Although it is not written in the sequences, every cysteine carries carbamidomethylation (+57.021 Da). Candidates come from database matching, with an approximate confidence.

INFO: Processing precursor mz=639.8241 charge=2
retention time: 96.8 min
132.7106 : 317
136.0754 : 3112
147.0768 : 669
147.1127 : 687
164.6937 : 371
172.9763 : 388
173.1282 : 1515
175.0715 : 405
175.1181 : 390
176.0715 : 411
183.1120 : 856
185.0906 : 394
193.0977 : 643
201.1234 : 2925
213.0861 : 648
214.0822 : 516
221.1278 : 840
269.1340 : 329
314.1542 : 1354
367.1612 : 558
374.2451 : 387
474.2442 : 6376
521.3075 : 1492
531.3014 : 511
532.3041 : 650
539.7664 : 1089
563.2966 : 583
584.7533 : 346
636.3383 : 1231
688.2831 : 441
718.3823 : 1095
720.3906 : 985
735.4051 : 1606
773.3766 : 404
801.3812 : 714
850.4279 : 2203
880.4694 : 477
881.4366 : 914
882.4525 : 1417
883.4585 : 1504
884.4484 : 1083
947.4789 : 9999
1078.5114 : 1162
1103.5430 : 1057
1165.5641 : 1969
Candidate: ISMPDVDFNLK
How sure: 0.99
Other contenders: none
PTMs: none | Chemical formula: C57H91N13O18S | Protein: Neuroblast differentiation-associated protein AHNAK isoform X20 (Ahnak, A0A9J7GVT0) | Position in protein: 2241-2251 | Protein's organism: Cricetulus griseus
Matched peaks: y1+ 147.1127, a2+ 173.1282, b2-H2O+ 183.1120, int(PD-CO) 185.0906, b2+ 201.1234, int(PD) 213.0861, b3-H2O+ 314.1542, y3+ 374.2451, y8++ 474.2442, y4+ 521.3075, y9++ 539.7664, y5+ 636.3383, y6-NH3+ 718.3823, y6+ 735.4051, y7+ 850.4279, y8+ 947.4789, y9+ 1078.5114, y10+ 1165.5641

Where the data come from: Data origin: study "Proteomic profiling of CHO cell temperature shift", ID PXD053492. The material is from Cricetulus griseus. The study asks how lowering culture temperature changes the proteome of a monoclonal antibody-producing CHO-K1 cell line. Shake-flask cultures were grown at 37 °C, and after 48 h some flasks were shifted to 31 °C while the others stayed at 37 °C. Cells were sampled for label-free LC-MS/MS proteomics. Experimental condition: strain: CHO-K1 (monoclonal antibody producing); material: cells; medium: SFM-II; treatment: temperature shift to 31 °C. The peptides come from proteins digested with trypsin. For these measurements the instrument was Orbitrap Eclipse and fragmentation was done by HCD.